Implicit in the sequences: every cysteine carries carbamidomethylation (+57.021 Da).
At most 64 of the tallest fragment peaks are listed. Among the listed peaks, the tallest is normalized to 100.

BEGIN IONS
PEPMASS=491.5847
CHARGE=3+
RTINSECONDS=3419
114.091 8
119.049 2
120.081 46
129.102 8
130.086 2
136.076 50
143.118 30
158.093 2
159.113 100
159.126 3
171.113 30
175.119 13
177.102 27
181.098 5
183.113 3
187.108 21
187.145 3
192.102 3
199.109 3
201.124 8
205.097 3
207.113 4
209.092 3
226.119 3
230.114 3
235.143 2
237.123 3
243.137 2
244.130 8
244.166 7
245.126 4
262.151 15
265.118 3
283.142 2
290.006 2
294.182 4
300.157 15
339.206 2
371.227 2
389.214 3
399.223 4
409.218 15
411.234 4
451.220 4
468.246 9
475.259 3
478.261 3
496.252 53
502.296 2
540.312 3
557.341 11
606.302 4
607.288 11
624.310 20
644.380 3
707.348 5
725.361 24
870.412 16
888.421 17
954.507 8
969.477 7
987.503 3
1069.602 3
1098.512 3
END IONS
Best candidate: SVGLEVYTQSFSR - confident, 99%
Modifications: none
Monoisotopic mass: 1471.7307 Da
Error: +1.1 ppm
Share of listed intensity explained: 77%
Bonds covered: 9 of 12
Organism: Homo sapiens
Precursor neutral mass: 1471.732 Da
What each peak is:
159.113  a2
496.252  y4
136.076  immonium Y
120.081  immonium F
171.113  int. GL
143.118  int. GL-CO
725.361  y6
187.108  b2
624.310  y5
888.421  y7
870.412  y7-H2O
409.218  y3
300.157  int. GLE
262.151  y2
175.119  y1
607.288  y5-NH3
468.246  b5-H2O
244.130  b3
969.477  y8-H2O
707.348  y6-H2O
399.223  int. VGLE
245.126  y2-NH3
606.302  y5-H2O
230.114  int. TQ
265.118  int. YT
226.119  b3-H2O
237.123  int. YT-CO
339.206  b4-H2O
158.093  y1-NH3

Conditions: Source organism: Homo sapiens. Digestion enzyme: trypsin. Method used for fragmentation: HCD.